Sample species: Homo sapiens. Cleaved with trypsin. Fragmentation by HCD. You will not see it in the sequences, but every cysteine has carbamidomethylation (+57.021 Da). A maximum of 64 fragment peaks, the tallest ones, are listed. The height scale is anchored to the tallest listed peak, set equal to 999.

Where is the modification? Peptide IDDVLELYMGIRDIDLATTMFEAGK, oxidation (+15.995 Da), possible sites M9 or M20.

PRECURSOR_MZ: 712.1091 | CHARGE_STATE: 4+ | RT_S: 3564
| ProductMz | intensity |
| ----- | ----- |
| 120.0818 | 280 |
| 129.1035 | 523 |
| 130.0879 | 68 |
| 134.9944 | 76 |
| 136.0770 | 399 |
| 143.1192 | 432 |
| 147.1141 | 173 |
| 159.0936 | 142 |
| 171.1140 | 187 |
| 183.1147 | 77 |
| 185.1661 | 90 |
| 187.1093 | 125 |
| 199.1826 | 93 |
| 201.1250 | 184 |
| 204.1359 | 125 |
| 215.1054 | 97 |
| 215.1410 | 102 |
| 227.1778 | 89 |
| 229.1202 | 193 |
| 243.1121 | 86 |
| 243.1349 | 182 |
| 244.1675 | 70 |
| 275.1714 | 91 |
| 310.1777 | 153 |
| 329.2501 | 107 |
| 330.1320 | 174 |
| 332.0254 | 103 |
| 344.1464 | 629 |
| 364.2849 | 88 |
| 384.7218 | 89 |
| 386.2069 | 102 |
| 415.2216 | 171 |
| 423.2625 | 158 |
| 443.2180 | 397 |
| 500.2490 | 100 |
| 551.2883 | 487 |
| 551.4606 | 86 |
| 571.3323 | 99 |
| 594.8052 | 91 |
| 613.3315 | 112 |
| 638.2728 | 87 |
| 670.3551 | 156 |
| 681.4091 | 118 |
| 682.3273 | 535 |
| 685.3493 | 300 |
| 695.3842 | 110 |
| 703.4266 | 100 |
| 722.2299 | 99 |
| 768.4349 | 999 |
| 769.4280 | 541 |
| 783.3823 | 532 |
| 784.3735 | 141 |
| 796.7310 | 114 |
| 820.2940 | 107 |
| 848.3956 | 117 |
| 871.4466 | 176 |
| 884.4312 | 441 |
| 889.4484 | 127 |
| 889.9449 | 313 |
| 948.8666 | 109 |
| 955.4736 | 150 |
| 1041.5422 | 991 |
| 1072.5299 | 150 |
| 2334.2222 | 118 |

Supporting ion data: y6 at 682.3273, y8 at 884.4312 and y9 at 955.4736. Fit: M9, not M20. The position is M9, as in IDDVLELYM[+15.9949]GIRDIDLATTMFEAGK.

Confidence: secure
Identified fragments: b3 = 344.1464, y6 = 682.3273, y7 = 783.3823, y1-18 = 129.1035, y5 = 551.2883, y8 = 884.4312, GI-28 internal = 143.1192, immonium Y = 136.0770, b4 = 443.2180, b6 = 685.3493, immonium F = 120.0818, b2 = 229.1202, GI internal = 171.1140, a2 = 201.1250, LE internal = 243.1349, DDV internal = 330.1320, y1 = 147.1141, a4 = 415.2216, y9 = 955.4736, y19-17(2+) = 1072.5299, b15(2+) = 889.4484, y2-17 = 187.1093, y2 = 204.1359, y4-18 = 386.2069, LE-28 internal = 215.1410, RDID internal = 500.2490, DV internal = 215.1054, y3 = 275.1714, y1-17 = 130.0879